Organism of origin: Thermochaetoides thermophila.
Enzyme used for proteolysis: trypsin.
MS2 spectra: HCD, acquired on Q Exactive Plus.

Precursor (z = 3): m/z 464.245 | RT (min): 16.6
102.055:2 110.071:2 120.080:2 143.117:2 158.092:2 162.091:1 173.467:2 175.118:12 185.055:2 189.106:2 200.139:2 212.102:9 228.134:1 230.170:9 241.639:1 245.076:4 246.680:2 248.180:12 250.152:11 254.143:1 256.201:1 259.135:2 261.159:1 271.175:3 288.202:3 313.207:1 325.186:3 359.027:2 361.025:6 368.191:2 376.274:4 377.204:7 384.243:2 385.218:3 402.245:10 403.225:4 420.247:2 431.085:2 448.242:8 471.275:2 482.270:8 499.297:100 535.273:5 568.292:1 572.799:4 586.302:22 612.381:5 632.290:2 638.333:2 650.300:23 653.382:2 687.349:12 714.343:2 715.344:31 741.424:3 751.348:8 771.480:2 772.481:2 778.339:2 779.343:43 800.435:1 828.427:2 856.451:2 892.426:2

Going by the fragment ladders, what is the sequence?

The precursor appears at m/z 464.245 with charge 3+; its neutral mass is 1389.713 Da.

y series, C-terminal residue first, counted from water plus a proton (19.018):
y1 175.118: +156.100 = R
y2 288.202: +113.084 = L/I
y3 402.245: +114.043 = N
y4 499.297: +97.052 = P
y5 612.381: +113.084 = L/I
y6 741.424: +129.043 = E
y7 856.451: +115.027 = D
Beyond the last y ion, up to the whole peptide (MH+): 534.27 = residues not identified by this step

b ladder, read from the N-terminal end, beginning with a proton (1.007):
b1 377.204: +376.197 = M(+15.99) with the terminal +229.16
b2 448.242: +71.038 = A
b3 535.273: +87.031 = S
b4 650.300: +115.027 = D
b5 779.343: +129.043 = E
b6 892.426: +113.083 = L/I

The matched peptide reads [+229.1629]-M[+15.9949]ASDEIPNIR and has a calculated mass of 1389.713 Da. Telling L from I takes more than these masses.

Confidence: 0.99
Fragment annotation:
  102.055 Imm-E
  158.092 y1-17
  175.118 y1
  200.139 int NI-28
  212.102 int PN
  228.134 int NI
  230.170 cleaved tag
  241.639 y4-17^2
  245.076 int DE
  250.152 y4^2
  271.175 y2-17
  288.202 y2
  325.186 int IPN
  377.204 b1
  384.243 b2-64
  385.218 y3-17
  402.245 y3
  420.247 a2
  448.242 b2
  471.275 b3-64
  482.270 y4-17
  499.297 y4
  535.273 b3
  586.302 b4-64
  612.381 y5
  632.290 b4-18
  650.300 b4
  715.344 b5-64
  741.424 y6
  751.348 a5
  779.343 b5
  828.427 b6-64
  856.451 y7
  892.426 b6